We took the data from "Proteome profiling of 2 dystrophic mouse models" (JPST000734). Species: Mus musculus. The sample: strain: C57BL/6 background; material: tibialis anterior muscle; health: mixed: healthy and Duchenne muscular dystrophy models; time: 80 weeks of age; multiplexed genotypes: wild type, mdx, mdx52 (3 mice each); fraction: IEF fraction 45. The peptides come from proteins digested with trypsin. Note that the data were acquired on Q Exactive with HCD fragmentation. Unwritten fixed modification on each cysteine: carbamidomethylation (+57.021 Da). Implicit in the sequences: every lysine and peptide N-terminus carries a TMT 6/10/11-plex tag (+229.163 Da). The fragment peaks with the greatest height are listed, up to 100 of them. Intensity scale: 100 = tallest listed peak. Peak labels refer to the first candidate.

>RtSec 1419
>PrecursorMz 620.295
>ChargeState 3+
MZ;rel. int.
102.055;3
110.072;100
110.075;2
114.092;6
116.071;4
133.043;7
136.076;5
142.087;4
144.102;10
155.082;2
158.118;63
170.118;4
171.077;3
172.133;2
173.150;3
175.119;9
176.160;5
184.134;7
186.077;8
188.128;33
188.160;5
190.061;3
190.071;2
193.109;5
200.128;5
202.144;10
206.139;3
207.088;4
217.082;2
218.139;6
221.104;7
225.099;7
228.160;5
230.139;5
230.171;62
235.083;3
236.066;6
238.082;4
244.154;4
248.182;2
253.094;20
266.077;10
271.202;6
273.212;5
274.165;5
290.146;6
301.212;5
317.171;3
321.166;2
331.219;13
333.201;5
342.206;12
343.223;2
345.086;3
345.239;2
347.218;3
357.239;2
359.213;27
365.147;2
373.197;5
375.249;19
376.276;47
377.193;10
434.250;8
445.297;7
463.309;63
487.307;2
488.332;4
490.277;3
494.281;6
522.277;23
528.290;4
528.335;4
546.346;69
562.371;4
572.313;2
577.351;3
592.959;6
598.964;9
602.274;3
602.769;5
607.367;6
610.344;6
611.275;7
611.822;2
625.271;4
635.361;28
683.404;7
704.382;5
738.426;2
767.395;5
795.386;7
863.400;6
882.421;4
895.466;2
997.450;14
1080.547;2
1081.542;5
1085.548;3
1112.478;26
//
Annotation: 102.055 imm E, 110.072 imm H, 133.043 imm C(cam), 136.076 imm Y, 230.171 cleaved tag, 331.219 a1, 359.213 b1, 376.276 y1, 445.297 y2-H2O, 463.309 y2, 494.281 a2, 522.277 b2, 546.346 y3-CH4SO, 598.964 p-CH4SO+++, 607.367 a3, 610.344 y3, 625.271 b8++, 635.361 b3, 683.404 y4-CH4SO, 767.395 a4, 795.386 b4, 882.421 b5, 997.450 b6, 1112.478 b7
Candidate: EYLCSDDHM[Oxidation]SK 99%
PTMs: oxidation on M9 | Backbone bonds with an ion: 10 of 10 | Observed mass: 1857.863 Da | Residues the ladder does not order: none